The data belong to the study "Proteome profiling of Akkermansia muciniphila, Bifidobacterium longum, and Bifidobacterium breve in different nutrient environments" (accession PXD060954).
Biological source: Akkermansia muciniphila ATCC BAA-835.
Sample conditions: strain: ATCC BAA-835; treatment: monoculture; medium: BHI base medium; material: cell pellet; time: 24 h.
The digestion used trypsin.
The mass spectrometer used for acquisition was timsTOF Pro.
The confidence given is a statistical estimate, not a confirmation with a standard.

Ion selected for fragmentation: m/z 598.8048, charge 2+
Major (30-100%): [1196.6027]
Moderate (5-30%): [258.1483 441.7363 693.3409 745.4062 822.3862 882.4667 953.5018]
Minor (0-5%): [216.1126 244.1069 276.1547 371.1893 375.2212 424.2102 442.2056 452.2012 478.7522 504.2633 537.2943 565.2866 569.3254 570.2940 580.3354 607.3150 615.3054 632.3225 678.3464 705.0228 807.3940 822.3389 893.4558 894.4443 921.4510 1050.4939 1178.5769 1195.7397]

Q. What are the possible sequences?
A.
1) GWAHLQEVEK: 0.99

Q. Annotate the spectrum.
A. 276.1547 = y_2, 375.2212 = y_3, 504.2633 = y_4, 632.3225 = y_5, 745.4062 = y_6, 882.4667 = y_7, 441.7363 = y_7²⁺, 953.5018 = y_8, 570.2940 = y_9²⁺, 244.1069 = b_2, 452.2012 = b_4, 565.2866 = b_5, 693.3409 = b_6, 822.3862 = b_7, 921.4510 = b_8, 1050.4939 = b_9, 216.1126 = a_2, 424.2102 = a_4, 537.2943 = a_5, 893.4558 = a_8, 1196.6027 = precursor, 371.1893 = internal-LQE